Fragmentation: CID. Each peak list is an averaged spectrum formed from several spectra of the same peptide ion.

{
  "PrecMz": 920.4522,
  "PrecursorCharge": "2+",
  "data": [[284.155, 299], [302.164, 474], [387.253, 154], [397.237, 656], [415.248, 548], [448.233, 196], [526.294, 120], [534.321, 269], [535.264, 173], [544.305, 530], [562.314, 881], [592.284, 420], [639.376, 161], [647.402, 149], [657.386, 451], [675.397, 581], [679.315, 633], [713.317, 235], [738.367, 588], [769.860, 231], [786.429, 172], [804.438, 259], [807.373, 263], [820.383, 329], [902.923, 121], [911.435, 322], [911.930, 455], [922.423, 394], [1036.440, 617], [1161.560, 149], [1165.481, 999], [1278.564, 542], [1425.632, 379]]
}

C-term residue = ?
Lysine, symbol K.

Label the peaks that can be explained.
284.155	b3-H2O
302.164	b3
387.253	a4
397.237	b4-H2O
415.248	b4
448.233	y4
534.321	a5
535.264	y5
544.305	b5-H2O
562.314	b5
592.284	y6
647.402	a6
657.386	b6-H2O
675.397	b6
679.315	y7
713.317	y13(2+)
769.860	y14(2+)
786.429	b7-H2O
804.438	b7
807.373	y8
820.383	y15(2+)
911.435	parent-H2O(2+)
911.930	parent-NH3(2+)
1036.440	y10
1161.560	b10
1165.481	y11
1278.564	y12
1425.632	y13

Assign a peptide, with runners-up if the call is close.
SLTIFIEDNQSGSDVSK
Estimated probability: 0.99

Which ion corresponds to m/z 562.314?
The annotation at m/z 562.314 is b5, which stands for the first 5 residues (SLTIF), charge 1+.

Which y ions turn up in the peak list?
y4, y5, y6, y7, y8, y10, y11, y12, y13, y14 and y15.